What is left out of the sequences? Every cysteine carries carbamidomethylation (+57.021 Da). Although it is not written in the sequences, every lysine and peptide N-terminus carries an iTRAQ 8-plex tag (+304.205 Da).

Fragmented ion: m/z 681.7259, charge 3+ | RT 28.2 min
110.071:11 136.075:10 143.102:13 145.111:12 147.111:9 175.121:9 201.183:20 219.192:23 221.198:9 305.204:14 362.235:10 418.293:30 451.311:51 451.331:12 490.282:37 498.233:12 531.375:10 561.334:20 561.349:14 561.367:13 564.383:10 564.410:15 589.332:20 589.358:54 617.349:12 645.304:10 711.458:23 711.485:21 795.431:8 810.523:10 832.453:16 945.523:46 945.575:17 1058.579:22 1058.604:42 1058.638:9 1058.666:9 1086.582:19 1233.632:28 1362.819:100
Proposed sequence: GQVPGATGNFVFIK
How sure: very strong
Modified residues: only the fixed ones
Chemical formula: C81[13C]14H151N23[15N]2O24
Calculated mass: 2042.1774 Da
Precursor mass error: -10.5 ppm
Bonds covered: 8 of 13
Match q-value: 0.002
Order not shown by the fragments: P4-N9
Fragment annotation: 362.235: b_1, 451.311: y_1, 490.282: b_2, 561.367: a_3, 564.410: y_2, 589.358: b_3, 711.458: y_3, 810.523: y_4, 832.453: y_13-H2O(2+), 1058.579: a_9, 1086.582: b_9, 1233.632: b_10

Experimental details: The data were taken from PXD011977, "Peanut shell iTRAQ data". Sample: Arachis hypogaea. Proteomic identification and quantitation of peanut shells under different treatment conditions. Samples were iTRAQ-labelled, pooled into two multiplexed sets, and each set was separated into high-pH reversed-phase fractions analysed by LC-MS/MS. Recorded for this sample: run type: fraction series; material: shell; extract: high-pH reversed-phase peptide fraction; itraq channels: mixed treatment conditions. Proteins were proteolysed with trypsin. Acquisition was done on TripleTOF 5600.